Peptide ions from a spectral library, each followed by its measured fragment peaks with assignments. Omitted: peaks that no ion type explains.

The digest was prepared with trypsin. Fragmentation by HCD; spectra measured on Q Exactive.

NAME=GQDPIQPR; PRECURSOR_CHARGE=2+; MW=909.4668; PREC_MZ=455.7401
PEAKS
70.066 469 immonium P
84.045 325 immonium Q-NH3
86.097 893 immonium L/I
101.071 315 immonium Q
112.087 226 immonium R-NH3
158.093 129 a2
169.061 440 b2-NH3
175.119 496 y1
186.087 587 b2
272.171 369 y2
284.088 310 b3-NH3
301.114 186 b3
305.686 305 y5++
339.203 92 PIQ internal
400.230 165 y3
513.314 83 y4
610.367 999 y5
725.394 417 y6
//
Reliability: 99%

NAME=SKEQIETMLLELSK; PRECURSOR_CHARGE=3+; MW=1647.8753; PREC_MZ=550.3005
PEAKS
129.102 492 y1-H2O
130.086 110 y1-NH3
147.113 237 y1
173.128 108 LS-CO internal
199.180 164 LL-CO internal
201.123 141 LS internal
205.100 138 TM-CO internal
215.139 154 IE-CO internal
216.134 217 b2
227.176 125 LL internal
233.095 111 TM internal
234.145 353 y2
243.134 220 IE internal
245.129 72 ML internal
258.107 113 EQ internal
327.166 81 b3-H2O
344.179 83 IET internal
345.177 69 b3
346.179 77 TML internal
347.229 386 y3
356.218 161 LLE internal
371.192 84 EQI internal
408.710 71 b7++
456.210 127 b4-NH3
458.261 157 y4-H2O
473.235 234 b4
476.272 546 y4
569.293 99 b5-NH3
586.319 225 b5
589.356 999 y5
702.440 987 y6
798.398 177 b7-H2O
816.408 282 b7
833.479 336 y7
929.439 131 b8-H2O
934.528 331 y8
947.447 189 b8
//
Reliability: 99%

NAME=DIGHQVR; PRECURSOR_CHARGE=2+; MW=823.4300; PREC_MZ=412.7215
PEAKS
72.082 248 immonium V
84.045 92 immonium Q-NH3
86.097 330 immonium L/I
88.040 68 a1
101.071 120 immonium Q
110.072 163 immonium H
112.087 47 immonium R-NH3
158.092 57 y1-NH3
167.092 42 GH-CO internal
175.119 273 y1
195.088 108 GH internal
201.123 999 a2
228.134 88 QV internal
229.118 98 b2
270.156 269 y4++
274.187 64 y2
298.667 547 y5++
355.208 119 y6++
402.246 210 y3
404.207 63 precursor-NH3++
539.305 97 y4
596.326 499 y5
//
Reliability: 99%

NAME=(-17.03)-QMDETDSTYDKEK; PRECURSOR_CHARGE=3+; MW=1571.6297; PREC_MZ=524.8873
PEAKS
129.102 793 y1-H2O
130.086 241 y1-NH3
136.076 782 immonium Y
147.113 298 y1
258.144 183 y2-H2O
276.154 181 y2
341.674 225 y5++
373.172 115 DKE internal
392.197 198 y6++
404.250 375 y3
519.280 606 y4
536.235 192 YDKE internal
664.328 110 y5-H2O
682.340 999 y5
783.388 389 y6
870.422 329 y7
985.445 108 y8
//
Reliability: 90%